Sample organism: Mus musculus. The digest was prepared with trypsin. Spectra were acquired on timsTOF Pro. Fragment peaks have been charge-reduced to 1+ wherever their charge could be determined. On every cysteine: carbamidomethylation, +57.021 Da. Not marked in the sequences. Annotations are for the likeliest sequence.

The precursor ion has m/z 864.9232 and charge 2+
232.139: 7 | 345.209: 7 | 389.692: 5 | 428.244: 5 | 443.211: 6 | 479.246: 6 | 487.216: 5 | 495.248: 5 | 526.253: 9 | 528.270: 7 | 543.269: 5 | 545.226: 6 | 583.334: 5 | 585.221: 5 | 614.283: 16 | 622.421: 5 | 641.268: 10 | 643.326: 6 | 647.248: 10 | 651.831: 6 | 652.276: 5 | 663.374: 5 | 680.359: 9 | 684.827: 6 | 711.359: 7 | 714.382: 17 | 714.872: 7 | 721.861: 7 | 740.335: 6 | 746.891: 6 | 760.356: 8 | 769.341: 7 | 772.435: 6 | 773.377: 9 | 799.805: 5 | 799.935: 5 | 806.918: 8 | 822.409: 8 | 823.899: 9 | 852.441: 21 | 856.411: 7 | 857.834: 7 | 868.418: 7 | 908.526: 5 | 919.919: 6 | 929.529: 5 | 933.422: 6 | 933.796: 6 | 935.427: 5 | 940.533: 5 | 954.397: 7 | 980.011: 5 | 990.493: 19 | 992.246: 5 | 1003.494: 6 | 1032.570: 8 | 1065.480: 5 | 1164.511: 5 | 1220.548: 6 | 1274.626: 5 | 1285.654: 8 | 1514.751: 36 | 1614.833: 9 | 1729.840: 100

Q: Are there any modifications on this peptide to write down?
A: No, none to report.

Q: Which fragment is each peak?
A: 583.334 [y4]; 852.441 [y7 +GPD]; 495.248 [y8(2+) +H]; 651.831 [y11(2+) +VDV]; 1514.751 [y13 +PD]; 526.253 [b5]; 641.268 [b6 +D]; 740.335 [b7 +V]; 680.359 [y5-H2O]; 1285.654 [y11-NH3]; 643.326 [y11-NH3(2+)]; 856.411 [p-NH3(2+)]

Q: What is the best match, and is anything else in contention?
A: DVPDVDVHGPDWHLK, 0.99

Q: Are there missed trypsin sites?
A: None present.

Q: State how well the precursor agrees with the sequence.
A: Theoretical m/z = 864.9206, thus error = +3.0 ppm.

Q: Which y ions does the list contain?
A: y4, y7, y8, y11 and y13.

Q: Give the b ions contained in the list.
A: b5, b6 and b7.